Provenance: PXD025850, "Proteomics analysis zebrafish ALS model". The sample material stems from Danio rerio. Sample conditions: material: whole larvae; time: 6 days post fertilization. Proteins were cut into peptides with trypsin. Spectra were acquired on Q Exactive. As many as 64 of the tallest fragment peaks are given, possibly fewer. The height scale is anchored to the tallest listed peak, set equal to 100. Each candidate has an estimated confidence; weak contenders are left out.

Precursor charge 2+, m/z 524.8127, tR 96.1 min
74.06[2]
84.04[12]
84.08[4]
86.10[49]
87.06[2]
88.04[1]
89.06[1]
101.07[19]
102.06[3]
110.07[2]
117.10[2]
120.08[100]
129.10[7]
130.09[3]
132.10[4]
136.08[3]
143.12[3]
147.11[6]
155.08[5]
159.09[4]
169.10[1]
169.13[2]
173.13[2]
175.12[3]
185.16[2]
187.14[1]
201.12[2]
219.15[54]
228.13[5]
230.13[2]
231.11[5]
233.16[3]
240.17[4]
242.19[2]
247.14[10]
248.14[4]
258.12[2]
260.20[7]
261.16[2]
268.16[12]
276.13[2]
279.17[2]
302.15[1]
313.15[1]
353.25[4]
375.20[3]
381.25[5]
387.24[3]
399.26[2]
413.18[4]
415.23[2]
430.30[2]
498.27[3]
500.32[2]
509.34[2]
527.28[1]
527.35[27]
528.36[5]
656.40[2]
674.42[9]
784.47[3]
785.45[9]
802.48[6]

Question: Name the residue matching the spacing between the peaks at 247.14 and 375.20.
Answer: The spacing of 128.06 matches glutamine (Q), whose residue mass is 128.06.

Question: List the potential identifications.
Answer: FVQFPGLLK
Confidence: 99%
Runners-up: nothing close

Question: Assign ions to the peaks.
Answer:
immonium F	120.08
a2	219.15
immonium L/I	86.10
y5	527.35
immonium Q	101.07
internal-PGL	268.16
immonium Q-NH3	84.04
b2	247.14
y6	674.42
y7-NH3	785.45
y2	260.20
y1-H2O	129.10
y1	147.11
y7	802.48
internal-PGLL	381.25
internal-PG	155.08
internal-VQ	228.13
internal-QF-CO	248.14
immonium K-NH3	84.08
b3	375.20
y1-NH3	130.09
y4	430.30
internal-QF	276.13
y2-H2O	242.19
internal-FPGL	415.23
internal-FPG	302.15

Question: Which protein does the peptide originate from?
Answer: Fish-egg lectin-like isoform X1 (si:ch211-251f6.7, A0AC58GIX1), residues 96 to 104 (not unique: other genes encoding it, 1).

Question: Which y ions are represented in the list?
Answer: y1, y2, y4, y5, y6 and y7.

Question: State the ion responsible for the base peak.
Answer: m/z 120.08 is assigned as immonium F, that is, the immonium ion of phenylalanine.

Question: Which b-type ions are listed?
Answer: b2 and b3.